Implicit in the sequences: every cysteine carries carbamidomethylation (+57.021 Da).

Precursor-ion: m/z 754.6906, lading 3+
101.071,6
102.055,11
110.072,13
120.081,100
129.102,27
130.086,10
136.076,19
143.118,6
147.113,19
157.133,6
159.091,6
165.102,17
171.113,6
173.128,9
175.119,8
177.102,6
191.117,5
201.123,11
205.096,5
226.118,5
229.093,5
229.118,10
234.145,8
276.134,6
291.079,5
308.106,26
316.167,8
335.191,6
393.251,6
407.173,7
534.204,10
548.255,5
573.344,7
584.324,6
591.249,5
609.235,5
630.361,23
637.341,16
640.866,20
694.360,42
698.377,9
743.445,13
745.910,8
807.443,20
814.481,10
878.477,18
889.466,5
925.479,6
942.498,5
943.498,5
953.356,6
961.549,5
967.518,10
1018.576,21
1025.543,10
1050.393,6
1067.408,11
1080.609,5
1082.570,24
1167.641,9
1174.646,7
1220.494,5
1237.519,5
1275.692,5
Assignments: y(1) 147.113 | y(3) 393.251 | y(5) 637.341 | y(6) 694.360 | y(7) 807.443 | y(8) 878.477 | y(9) 1025.543 | y(10) 1082.570 | b(2) 308.106 | b(3) 407.173 | b(5) 609.235 | b(8) 953.356 | b(9) 1067.408 | b(11) 1237.519 | y(1)-H2O 129.102 | y(1)-NH3 130.086 | y(6)-CH4SO 630.361 | y(7)-CH4SO 743.445 | y(8)-CH4SO 814.481 | y(9)-CH4SO 961.549 | y(10)-CH4SO 1018.576 | b(9)-NH3 1050.393 | b(11)-NH3 1220.494 | internal LG-CO 143.118 | internal LG 171.113 | internal GF-CO 177.102 | internal GF 205.096 | internal NN 229.093 | internal GFA 276.134 | E immonium 102.055 | F immonium 120.081
Proposed peptide: FCVSDTENNLGFALGPM[+15.9949]FVK (confidence 0.99)
PTMs: oxidation on M17
Molecular formula: C101H152N24O31S2
Calculated mass: 2261.0497 Da
Error: +0.1 ppm
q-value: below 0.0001
From protein: Endothelin-converting enzyme 1 (Ece1, Q4PZA2)
Observed mass: 2261.050 Da
Order not shown by the fragments: F1-C2, S4-D5, T6-N8, P16-M17, F18-V19

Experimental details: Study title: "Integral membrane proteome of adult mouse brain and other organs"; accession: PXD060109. Sample species: Mus musculus. The peptides result from digestion with trypsin.